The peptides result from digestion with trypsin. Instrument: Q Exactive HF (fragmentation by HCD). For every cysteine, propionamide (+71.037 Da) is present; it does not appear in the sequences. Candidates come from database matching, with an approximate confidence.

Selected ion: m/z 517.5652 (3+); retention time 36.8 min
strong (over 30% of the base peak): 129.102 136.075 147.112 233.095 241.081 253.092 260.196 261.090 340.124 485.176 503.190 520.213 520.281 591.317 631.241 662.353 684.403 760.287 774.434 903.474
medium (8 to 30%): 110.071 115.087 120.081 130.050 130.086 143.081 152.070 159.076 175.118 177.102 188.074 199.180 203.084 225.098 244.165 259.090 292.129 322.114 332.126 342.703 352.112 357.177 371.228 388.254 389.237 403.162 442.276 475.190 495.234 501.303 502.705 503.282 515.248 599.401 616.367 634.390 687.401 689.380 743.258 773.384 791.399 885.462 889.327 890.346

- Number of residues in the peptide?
  Residue count: 13.

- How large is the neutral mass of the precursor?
  1549.674 Da. Working: subtract the proton mass 1.00728 from the m/z, then multiply by 3.

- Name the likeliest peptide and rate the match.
  DHSYQEEAAMELK
Conf.: confident

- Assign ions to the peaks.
  y1 = 147.112 | y2 = 260.196 | y3 = 389.237 | y4 = 520.281 | y5 = 591.317 | y6 = 662.353 | y7 = 791.399 | b2 = 253.092 | b3 = 340.124 | b4 = 503.190 | b5 = 631.241 | b6 = 760.287 | b7 = 889.327 | y1-H2O = 129.102 | y1-NH3 = 130.086 | y3-H2O = 371.228 | y7-H2O = 773.384 | b3-H2O = 322.114 | b4-H2O = 485.176 | b6-NH3 = 743.258 | a2 = 225.098 | a4 = 475.190 | internal AA-CO = 115.087 | internal AA = 143.081 | internal AM = 203.084 | internal EE-H2O = 241.081 | internal EE = 259.090 | internal YQ = 292.129 | internal AME = 332.126 | internal EAAM = 403.162 | immonium H = 110.071 | immonium Y = 136.075
Probable co-eluting peptide: MESALDQLK/2 at m/z 517.76, with b2 = 261.090 | y3 = 388.254 | y4 = 503.282 | y5 = 616.367 | y6 = 687.401 | y7 = 774.434 | y8 = 903.474